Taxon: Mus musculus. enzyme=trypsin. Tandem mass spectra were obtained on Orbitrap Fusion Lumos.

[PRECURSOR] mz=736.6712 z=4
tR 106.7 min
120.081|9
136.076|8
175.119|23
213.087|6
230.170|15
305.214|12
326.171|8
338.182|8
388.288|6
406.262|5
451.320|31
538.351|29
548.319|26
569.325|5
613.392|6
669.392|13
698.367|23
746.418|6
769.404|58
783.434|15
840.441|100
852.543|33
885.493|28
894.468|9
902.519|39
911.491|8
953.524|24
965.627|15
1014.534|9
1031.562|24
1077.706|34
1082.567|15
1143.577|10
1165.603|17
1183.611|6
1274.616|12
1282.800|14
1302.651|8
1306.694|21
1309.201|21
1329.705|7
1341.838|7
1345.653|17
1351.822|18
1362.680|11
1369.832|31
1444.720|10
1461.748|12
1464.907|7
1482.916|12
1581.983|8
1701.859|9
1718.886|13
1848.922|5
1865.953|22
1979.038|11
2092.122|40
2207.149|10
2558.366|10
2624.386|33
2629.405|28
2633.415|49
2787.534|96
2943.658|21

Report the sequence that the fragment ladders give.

For precursor m/z 736.6712 and charge 4+: neutral mass 2942.656 Da.

The y series is read from the C-terminus and starts from water plus a proton (19.018):
y1 175.119: +156.101 = R
y2 338.182: +163.063 = Y
y4 548.319: +210.137 = maybe L/I + P; order not shown
y? 902.519: +354.200 = a gap (residues unknown)
y? 1031.562: +129.043 = E
y? 1362.680: +331.118 = a gap (residues unknown)
y? 1461.748: +99.068 = V
y? 1718.886: +257.138 = maybe R + T; order not shown
y? 1865.953: +147.067 = F
y? 1979.038: +113.085 = L/I
y? 2092.122: +113.084 = L/I
y? 2207.149: +115.027 = D
From the last y ion to the whole peptide (MH+): 736.51 = K(+304.21) with the terminal +304.21

Reading from the N-terminal end, the b series starts at a proton (1.007):
b2 852.543: +851.536 = maybe D + K(+304.21), after taking off the terminal +304.21; order not shown
b3 965.627: +113.084 = L/I
b? 1282.800: +317.173 = a gap (residues unknown)
b? 1369.832: +87.032 = S
b? 1482.916: +113.084 = L/I
b? 1581.983: +99.067 = V

Given the precursor mass, the b ion at 1282.800 and the y ion at 1718.886 break bonds that are 57.02 apart: G

These singly charged ions give only part of the sequence: [TMTpro]-K[TMTpro]DLLFGSLV[gap 331.118]E[gap 354.200][gap 210.137]YR. I and L are not distinguished.

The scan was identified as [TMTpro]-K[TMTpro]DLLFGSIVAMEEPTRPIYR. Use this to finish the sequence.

331.118: AME, 331.120 by calculation
354.200: PTR, 354.202 by calculation
210.137: PI, 210.137 by calculation
Whole peptide: calculated 2942.655 Da, measured 2942.656.

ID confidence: high, 99%
Labelled peaks:
- 2092.122: y18+
- 902.519: y7+
- 852.543: b2+
- 1369.832: b7+
- 885.493: y7-NH3+
- 548.319: y4+
- 1031.562: y8+
- 175.119: y1+
- 1865.953: y16+
- 2943.658: parent+
- 1351.822: b7-H2O+
- 1345.653: y11-NH3+
- 965.627: b3+
- 1282.800: b6+
- 1718.886: y15+
- 1482.916: b8+
- 1461.748: y12+
- 305.214: cleaved tag
- 1274.616: y10-NH3+
- 1362.680: y11+
- 1979.038: y17+
- 2207.149: y19+
- 1143.577: y9-NH3+
- 1444.720: y12-NH3+
- 120.081: Imm-F
- 1014.534: y8-NH3+
- 1701.859: y15-NH3+
- 338.182: y2+
- 136.076: Imm-Y
- 1581.983: b9+
- 1464.907: b8-H2O+
- 1341.838: a7+
- 613.392: b5++
- 1848.922: y16-NH3+
Probable co-eluting peptide: [TMTpro]-TYEAALETIQNMSK[TMTpro], charge 3, m/z 736.40; its peaks: y1+ 451.320, y2+ 538.351, b2+ 569.325, y3+ 669.392, b3+ 698.367, b4+ 769.404, y4+ 783.434, b5+ 840.441, y5+ 911.491, b6+ 953.524, b7+ 1082.567, b8+ 1183.611